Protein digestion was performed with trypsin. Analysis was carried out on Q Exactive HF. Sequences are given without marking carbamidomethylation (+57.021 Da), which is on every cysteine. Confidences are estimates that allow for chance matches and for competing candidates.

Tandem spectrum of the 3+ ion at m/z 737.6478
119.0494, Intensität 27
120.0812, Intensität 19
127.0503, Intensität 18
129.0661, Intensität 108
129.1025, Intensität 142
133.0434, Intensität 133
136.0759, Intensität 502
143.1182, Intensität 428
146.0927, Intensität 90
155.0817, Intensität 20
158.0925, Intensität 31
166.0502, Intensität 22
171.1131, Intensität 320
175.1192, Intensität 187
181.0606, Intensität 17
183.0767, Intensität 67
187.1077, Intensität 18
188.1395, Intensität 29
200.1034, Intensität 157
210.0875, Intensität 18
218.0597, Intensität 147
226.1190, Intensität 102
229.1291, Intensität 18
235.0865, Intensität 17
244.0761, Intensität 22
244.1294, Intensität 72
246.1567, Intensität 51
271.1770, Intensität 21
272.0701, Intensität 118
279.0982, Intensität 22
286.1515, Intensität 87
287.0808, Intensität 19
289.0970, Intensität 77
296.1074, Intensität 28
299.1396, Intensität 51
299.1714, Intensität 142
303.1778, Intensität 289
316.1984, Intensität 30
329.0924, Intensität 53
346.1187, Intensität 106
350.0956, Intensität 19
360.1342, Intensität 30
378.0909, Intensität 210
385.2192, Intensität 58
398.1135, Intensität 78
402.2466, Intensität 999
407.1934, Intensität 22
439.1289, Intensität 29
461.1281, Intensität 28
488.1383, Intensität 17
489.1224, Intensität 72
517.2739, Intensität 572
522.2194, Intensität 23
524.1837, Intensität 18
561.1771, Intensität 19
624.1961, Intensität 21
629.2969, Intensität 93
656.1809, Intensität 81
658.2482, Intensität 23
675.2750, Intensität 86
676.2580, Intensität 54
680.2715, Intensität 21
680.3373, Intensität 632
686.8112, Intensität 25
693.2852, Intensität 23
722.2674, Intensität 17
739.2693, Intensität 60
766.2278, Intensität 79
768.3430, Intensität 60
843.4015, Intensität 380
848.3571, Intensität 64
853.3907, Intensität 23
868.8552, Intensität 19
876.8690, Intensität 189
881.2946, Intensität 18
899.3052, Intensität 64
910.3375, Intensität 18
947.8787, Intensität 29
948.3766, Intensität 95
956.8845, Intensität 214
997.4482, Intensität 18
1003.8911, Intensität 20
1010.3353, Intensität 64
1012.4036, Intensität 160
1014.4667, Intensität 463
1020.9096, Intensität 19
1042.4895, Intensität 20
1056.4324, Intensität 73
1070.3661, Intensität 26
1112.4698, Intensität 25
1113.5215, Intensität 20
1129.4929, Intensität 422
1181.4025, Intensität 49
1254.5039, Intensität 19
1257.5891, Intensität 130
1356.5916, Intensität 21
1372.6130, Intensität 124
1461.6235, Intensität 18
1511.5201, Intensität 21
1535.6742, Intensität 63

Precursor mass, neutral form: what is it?
Subtract 1.00728 from the m/z and multiply the result by 3: 2209.922 Da.

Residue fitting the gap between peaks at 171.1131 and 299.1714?
A gap of 128.0583 fits glutamine (Q), residue mass 128.0586.

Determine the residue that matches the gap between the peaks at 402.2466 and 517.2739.
The distance between the peaks is 115.0273, which fits the residue mass of aspartate (D), 115.0269.

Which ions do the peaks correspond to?
mz,ion
402.25,y4
680.34,y6
517.27,y5
136.08,Y immonium
1014.47,y9
143.12,a2
1129.49,y10
843.40,y7
171.11,b2
303.18,y3
956.88,y16^2
378.09,CGC internal
876.87,y15^2
175.12,y1
1012.40,y17-17^2
200.10,AQ internal
218.06,CG internal
299.17,b3
133.04,C(cam) immonium
1257.59,y11
1372.61,y12
129.07,GA internal
346.12,QCG internal
948.38,y16-17^2
629.30,y11^2
286.15,y3-17
289.10,QC internal
1056.43,y18^2
244.13,DK internal
848.36,y14^2
1535.67,y13
768.34,y13^2
385.22,y4-17
676.26,b6
246.16,y2
158.09,y1-17
360.13,AQC internal
947.88,y16-18^2
439.13,CYD internal
686.81,y12^2
1112.47,y10-17
522.22,YDKD internal
658.25,b6-18
279.10,YD internal
407.19,YDK internal
271.18,a3
1020.91,y17^2
997.45,y9-17
229.13,y2-17

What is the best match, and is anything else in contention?
VAQCGCYDKDGNYYDVGAR, probability 99%